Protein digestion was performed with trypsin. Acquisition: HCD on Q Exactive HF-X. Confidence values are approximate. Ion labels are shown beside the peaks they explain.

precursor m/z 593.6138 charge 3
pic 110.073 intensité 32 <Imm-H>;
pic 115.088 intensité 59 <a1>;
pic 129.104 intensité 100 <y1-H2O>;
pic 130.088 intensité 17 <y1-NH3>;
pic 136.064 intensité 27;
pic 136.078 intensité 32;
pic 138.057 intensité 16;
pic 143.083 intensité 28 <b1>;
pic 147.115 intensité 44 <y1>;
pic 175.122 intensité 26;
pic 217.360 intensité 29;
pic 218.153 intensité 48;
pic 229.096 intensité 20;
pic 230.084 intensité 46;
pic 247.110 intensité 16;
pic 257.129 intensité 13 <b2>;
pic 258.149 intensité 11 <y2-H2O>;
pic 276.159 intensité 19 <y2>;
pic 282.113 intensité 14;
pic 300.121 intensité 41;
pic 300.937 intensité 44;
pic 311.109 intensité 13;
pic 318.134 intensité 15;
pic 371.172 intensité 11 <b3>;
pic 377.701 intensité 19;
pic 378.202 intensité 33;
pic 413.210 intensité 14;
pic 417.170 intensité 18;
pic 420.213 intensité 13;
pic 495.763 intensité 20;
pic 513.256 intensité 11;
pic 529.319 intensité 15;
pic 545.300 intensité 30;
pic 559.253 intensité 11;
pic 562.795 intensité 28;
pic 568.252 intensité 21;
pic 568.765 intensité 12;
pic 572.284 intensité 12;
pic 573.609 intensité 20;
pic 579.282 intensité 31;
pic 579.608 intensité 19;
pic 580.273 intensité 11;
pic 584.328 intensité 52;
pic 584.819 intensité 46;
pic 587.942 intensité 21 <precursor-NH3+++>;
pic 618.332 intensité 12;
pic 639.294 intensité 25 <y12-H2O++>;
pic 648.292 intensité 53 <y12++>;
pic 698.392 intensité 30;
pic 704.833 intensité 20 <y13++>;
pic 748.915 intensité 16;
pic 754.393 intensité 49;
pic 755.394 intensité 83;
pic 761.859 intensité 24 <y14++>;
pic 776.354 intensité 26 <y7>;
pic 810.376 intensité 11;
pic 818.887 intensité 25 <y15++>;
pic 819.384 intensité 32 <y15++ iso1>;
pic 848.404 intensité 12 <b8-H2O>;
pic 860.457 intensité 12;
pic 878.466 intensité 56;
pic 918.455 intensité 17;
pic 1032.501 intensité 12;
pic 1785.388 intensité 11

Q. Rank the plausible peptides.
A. (+43.01)-VNNIHTSGHGGQEEEK (90%)

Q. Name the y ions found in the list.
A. y1, y2, y7, y12, y13, y14 and y15.

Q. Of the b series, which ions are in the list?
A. b1, b2 and b3.